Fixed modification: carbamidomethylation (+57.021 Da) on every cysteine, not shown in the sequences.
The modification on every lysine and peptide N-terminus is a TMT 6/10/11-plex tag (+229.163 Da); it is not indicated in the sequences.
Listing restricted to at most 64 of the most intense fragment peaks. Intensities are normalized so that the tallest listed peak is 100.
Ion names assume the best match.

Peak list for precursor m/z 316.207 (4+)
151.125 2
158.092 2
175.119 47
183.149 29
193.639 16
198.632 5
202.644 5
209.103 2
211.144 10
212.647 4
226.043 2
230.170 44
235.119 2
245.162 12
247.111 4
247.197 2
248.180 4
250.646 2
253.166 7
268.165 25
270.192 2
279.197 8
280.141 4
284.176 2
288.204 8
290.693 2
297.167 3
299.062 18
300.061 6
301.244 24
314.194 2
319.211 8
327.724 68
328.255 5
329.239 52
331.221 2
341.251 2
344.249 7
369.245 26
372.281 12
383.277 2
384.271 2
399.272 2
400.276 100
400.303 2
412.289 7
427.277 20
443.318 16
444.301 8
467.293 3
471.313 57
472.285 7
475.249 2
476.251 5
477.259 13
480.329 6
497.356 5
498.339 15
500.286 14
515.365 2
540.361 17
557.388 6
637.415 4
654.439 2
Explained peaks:
m/z 175.119: y1
m/z 331.221: y2
m/z 444.301: y3
m/z 557.388: y4
m/z 279.197: y4^2
m/z 654.439: y5
m/z 327.724: y5^2
m/z 198.632: y6^4
m/z 467.293: y8^2
m/z 329.239: b1
m/z 400.276: b2
m/z 471.313: b3
m/z 158.092: y1-17
m/z 314.194: y2-17
m/z 427.277: y3-17
m/z 540.361: y4-17
m/z 637.415: y5-17
m/z 319.211: y5-17^2
m/z 301.244: a1
m/z 372.281: a2
m/z 443.318: a3
m/z 183.149: internal PI-28
m/z 209.103: internal AH
m/z 211.144: internal PI
m/z 235.119: internal HP
m/z 270.192: internal LR
m/z 280.141: internal AAH
m/z 383.277: internal ILR
m/z 480.329: internal PILR
m/z 230.170: whole tag
Proposed peptides:
* VAAHPILRR | very high, 99%
Modifications: only the fixed ones | Chemical formula: C54[13C]4H101N18[15N]O12 | Calculated mass: 1260.7982 Da | Explained intensity: 70% | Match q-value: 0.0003 | Taxon: Homo sapiens | Precursor neutral mass: 1260.799 Da

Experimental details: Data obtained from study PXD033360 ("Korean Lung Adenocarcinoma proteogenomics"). The analysed material came from Homo sapiens. Sample details: material: lung tissue; clinical group: never-smoker lung adenocarcinoma without EGFR or ALK alteration; extract: tryptic peptides, high-pH reversed-phase fraction, global proteome; fraction: 12. The proteins had been digested by trypsin. Mass spectrometer Q Exactive, fragmentation HCD.